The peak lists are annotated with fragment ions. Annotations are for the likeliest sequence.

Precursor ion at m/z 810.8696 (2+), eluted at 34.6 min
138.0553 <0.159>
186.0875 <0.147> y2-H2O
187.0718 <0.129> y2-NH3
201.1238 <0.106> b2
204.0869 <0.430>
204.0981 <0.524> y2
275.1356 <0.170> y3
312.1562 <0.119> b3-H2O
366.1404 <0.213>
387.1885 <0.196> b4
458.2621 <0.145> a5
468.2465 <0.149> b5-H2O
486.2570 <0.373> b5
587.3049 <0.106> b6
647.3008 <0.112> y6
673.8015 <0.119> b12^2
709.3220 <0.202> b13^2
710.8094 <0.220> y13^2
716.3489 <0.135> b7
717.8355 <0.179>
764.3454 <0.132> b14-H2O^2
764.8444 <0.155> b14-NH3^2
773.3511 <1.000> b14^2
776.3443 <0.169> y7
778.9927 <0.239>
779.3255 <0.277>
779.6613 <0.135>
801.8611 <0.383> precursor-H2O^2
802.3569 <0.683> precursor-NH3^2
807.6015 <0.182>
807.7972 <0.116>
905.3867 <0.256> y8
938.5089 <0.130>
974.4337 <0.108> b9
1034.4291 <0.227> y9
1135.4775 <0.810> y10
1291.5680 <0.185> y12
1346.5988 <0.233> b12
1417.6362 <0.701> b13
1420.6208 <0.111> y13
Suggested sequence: VTEGVTEEEDKEAQG, probability 0.99
Modified residues: none
Chemical formula: C65H105N17O31
Calculated monoisotopic mass: 1619.7162 Da
Precursor error: +5.2 ppm
Share of listed intensity explained: 80%
Bond coverage: 11 of 14
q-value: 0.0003
Protein: Neurofilament heavy polypeptide (Nefh, P19246)
Location: 464-478
Protein's organism: Mus musculus
Order not shown by the fragments: V1-T2, D10-E12

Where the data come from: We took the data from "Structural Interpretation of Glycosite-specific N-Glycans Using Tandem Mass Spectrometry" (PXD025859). Conditions of this sample: organism: Mus musculus; material: brain; treatment: sialidase. Protease used: trypsin. The instrument in this experiment was Orbitrap Fusion Lumos; ions were fragmented by HCD.